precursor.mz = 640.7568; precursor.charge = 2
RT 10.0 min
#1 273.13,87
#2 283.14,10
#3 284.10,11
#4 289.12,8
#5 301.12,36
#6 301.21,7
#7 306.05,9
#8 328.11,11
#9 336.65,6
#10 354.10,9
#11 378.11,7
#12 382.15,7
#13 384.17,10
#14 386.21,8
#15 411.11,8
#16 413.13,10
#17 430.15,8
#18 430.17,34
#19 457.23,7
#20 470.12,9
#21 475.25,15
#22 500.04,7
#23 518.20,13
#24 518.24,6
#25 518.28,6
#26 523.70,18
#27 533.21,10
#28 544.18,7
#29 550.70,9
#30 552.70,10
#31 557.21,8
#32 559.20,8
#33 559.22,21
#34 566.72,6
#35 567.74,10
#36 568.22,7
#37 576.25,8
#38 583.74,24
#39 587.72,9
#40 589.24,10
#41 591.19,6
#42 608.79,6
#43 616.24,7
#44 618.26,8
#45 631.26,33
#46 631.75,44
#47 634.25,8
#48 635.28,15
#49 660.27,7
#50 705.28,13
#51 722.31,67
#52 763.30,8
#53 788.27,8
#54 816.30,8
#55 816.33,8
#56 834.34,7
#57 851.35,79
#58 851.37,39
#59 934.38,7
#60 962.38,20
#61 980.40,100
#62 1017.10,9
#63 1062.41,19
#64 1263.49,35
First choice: NWEESC(+57.02)KEAGA
Estimated probability: 99%
Close rivals: none close
Modified residues: carbamidomethylation on C6
Chemical formula: C52H77N15O21S
Mass error: -11.6 ppm
Backbone bonds with an ion: 8 of 10
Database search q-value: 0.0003
Specificity: one end was not made by the enzyme
Residues the ladder does not order: E8-A9, G10-A11
Peak annotations: 273.13 is a2; 284.10 is b2-NH3; 430.17 is b3; 457.23 is y5-H2O; 475.25 is y5; 523.70 is b8-NH3++; 559.22 is b4; 567.74 is b9++; 583.74 is y10++; 587.72 is b10-NH3++; 618.26 is y6-NH3; 631.75 is precursor-H2O++; 635.28 is y6; 705.28 is y7-NH3; 722.31 is y7; 788.27 is b6-H2O; 834.34 is y8-NH3; 851.35 is y8; 934.38 is b7; 962.38 is y9-H2O; 980.40 is y9

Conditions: Proteins were proteolysed with trypsin.